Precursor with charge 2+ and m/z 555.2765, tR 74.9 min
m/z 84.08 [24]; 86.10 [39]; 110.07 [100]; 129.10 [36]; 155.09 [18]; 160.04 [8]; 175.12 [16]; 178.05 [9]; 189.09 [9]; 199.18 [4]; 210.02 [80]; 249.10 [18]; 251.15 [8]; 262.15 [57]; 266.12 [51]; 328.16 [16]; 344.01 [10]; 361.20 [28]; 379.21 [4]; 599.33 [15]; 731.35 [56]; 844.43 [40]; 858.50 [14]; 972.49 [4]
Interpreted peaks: 86.10 (Imm-L/I); 110.07 (Imm-H); 175.12 (y1); 249.10 (b2-NH3); 262.15 (y2); 266.12 (b2); 361.20 (b3-H2O); 379.21 (b3); 731.35 (y6); 844.43 (y7); 972.49 (y8)
Proposed sequence: HQLPAWDSR
Confidence: 0.99
Modified residues: none
Intensity explained: 62%
Protein: Bifunctional uridylyltransferase/uridylyl-removing enzyme (glnD, Q88MI2)
Protein positions: 532-540
Precursor neutral mass: 1108.538 Da
Stretches of unproven order: P4-D7

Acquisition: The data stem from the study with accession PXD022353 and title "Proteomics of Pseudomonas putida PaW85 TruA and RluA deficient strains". Sample: Pseudomonas putida KT2440. Conditions of this sample: strain: PaW85 (KT2440 isogenic); material: whole cells; genotype: rluA deletion; medium: M9 glucose + casamino acids; time: mid-log phase. Proteolytic enzyme: trypsin. Analysis was carried out on LTQ Orbitrap XL.